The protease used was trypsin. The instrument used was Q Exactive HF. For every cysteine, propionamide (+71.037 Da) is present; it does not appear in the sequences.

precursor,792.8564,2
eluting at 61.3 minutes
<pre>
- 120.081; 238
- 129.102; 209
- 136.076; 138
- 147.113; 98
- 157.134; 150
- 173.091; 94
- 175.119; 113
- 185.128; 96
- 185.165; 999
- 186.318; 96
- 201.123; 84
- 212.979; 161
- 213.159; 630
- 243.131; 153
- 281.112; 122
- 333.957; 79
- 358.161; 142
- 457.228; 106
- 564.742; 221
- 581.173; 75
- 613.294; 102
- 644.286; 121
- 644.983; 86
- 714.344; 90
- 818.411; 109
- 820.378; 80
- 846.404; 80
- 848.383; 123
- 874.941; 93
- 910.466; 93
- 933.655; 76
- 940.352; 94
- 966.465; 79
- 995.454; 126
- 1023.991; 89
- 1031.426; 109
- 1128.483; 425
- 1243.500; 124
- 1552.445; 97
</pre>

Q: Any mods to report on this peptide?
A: No modifications to list.

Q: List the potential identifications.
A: VLEDPSDDTKGFFD
Probability: 99%

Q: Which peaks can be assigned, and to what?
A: {"281.112": "y2", "613.294": "y5", "714.344": "y6", "1031.426": "y9", "1128.483": "y10", "564.742": "y10²⁺", "1243.500": "y11", "213.159": "b2", "457.228": "b4", "644.286": "b12-NH3²⁺", "185.165": "a2", "243.131": "int(LE)", "358.161": "int(LED)", "120.081": "immonium F"}